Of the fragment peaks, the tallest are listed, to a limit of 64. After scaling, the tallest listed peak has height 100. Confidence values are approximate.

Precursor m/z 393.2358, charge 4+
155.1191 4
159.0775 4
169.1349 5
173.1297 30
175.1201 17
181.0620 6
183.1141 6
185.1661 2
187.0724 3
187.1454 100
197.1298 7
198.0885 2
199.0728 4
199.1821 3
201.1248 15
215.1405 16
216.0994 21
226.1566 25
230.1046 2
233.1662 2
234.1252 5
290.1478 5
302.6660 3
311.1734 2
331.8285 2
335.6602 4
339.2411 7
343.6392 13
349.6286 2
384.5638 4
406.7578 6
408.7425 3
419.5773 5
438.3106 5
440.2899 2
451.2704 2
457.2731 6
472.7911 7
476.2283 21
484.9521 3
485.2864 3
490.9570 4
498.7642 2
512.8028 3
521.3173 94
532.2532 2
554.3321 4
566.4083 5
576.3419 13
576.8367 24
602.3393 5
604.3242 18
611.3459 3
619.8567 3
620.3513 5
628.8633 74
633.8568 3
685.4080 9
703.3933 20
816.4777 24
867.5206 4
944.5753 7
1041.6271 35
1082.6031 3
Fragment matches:
- 187.1454: TL-CO internal
- 521.3173: y8++
- 628.8633: y10++
- 1041.6271: y8
- 173.1297: a2
- 226.1566: PK internal
- 816.4777: y6
- 576.8367: y9-NH3++
- 476.2283: y3
- 216.0994: SQ internal
- 703.3933: y5
- 604.3242: y4
- 175.1201: y1
- 215.1405: TL internal
- 201.1248: b2
- 576.3419: y9-H2O++
- 685.4080: y11++
- 944.5753: y7
- 339.2411: PKI internal
- 197.1298: TL-H2O internal
- 472.7911: y7++
- 183.1141: b2-H2O
- 457.2731: y11+++
- 419.5773: y10+++
- 290.1478: y2
- 620.3513: y10-NH3++
- 438.3106: PKIV internal
- 566.4083: PKIVK internal
- 490.9570: y12+++
- 619.8567: y10-H2O++
- 512.8028: y8-NH3++
- 302.6660: y4++
- 408.7425: y6++
- 230.1046: y3-NH3++
- 198.0885: SQ-H2O internal
Top candidate: VTLSQPKIVKWDR - confident
Mods: none
Monoisotopic mass: 1568.9039 Da
Mass error: +6.5 ppm
Backbone bonds with an ion: 11 of 12
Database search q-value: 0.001
Source protein: Beta-2-microglobulin (B2M, P61769)
Position in protein: 105-117
Taxon: Homo sapiens
Observed mass: 1568.914 Da

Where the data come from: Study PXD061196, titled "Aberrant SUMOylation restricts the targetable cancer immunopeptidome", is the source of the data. Species sampled: Homo sapiens. Cells lysed in 1% CHAPS; HLA-A/B/C complexes immunopurified with W6/32 antibody, peptides eluted with 1% TFA, C18 desalted; nano-LC-MS/MS data-dependent acquisition on Orbitrap, unspecific Byonic search with netMHCpan binding assignment. Conditions of this sample: strain: Karpas-1106P; material: cells (cell line); health: primary mediastinal large B-cell lymphoma; extract: HLA class-I bound peptides (W6/32 immunopurification). Protease digestion: not performed. Spectra were recorded on Q Exactive using HCD fragmentation.